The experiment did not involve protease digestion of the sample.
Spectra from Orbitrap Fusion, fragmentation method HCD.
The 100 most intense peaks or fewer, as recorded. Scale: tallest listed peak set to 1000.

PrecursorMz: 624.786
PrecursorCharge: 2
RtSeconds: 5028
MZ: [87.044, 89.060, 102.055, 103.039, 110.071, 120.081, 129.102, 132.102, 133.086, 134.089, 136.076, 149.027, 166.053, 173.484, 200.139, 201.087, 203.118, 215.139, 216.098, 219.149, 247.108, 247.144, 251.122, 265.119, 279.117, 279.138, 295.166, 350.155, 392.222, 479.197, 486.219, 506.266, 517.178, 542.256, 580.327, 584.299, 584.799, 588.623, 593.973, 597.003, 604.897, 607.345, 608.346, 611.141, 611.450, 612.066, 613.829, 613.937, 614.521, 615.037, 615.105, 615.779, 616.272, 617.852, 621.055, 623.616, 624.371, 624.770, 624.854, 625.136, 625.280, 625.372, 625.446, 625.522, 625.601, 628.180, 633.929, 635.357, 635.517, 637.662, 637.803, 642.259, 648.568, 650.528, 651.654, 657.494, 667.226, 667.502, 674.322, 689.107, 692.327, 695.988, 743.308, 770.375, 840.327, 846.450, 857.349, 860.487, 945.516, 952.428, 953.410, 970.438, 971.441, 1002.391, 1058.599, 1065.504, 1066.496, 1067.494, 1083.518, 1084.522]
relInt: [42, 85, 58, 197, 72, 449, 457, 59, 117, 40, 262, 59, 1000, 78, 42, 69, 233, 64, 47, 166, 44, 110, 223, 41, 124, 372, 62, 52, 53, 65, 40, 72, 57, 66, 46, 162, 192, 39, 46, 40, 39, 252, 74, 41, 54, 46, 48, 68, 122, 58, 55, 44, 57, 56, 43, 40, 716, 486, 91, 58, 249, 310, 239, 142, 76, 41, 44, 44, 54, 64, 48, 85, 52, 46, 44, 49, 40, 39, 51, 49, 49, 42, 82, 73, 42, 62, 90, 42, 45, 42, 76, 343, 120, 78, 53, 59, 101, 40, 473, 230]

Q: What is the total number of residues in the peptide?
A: A total of 10 residues.

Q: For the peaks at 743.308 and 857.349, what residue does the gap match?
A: Subtraction gives 114.041, which matches the residue mass of asparagine (N) (114.043).

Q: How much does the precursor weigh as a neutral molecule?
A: The calculation (m/z − 1.00728) × 2 returns 1247.557 Da.

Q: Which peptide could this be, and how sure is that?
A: FMAEYTNIIM(ox)
How sure: near certain

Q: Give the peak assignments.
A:
m/z 102.055: imm E
m/z 120.081: imm F
m/z 136.076: imm Y
m/z 166.053: y1
m/z 201.087: internal AE
m/z 215.139: y2-CH4SO
m/z 216.098: internal TN
m/z 247.108: internal YT-H2O
m/z 251.122: a2
m/z 265.119: internal YT
m/z 279.117: b2
m/z 279.138: y2
m/z 350.155: b3
m/z 392.222: y3
m/z 479.197: b4
m/z 506.266: y4
m/z 615.779: precursor-H2O++
m/z 616.272: precursor-NH3++
m/z 642.259: b5
m/z 743.308: b6
m/z 770.375: y6
m/z 840.327: b7-NH3
m/z 857.349: b7
m/z 952.428: b8-H2O
m/z 953.410: b8-NH3
m/z 970.438: b8
m/z 971.441: b8 iso1
m/z 1065.504: b9-H2O
m/z 1066.496: b9-NH3
m/z 1067.494: b9-NH3 iso1
m/z 1083.518: b9
m/z 1084.522: b9 iso1

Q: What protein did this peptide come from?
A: NADH-ubiquinone oxidoreductase chain 1 (MT-ND1, P03886), residues 224 to 233.

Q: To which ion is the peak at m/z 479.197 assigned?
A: The peak at m/z 479.197 is b4: the first 4 residues (FMAE), charge 1+.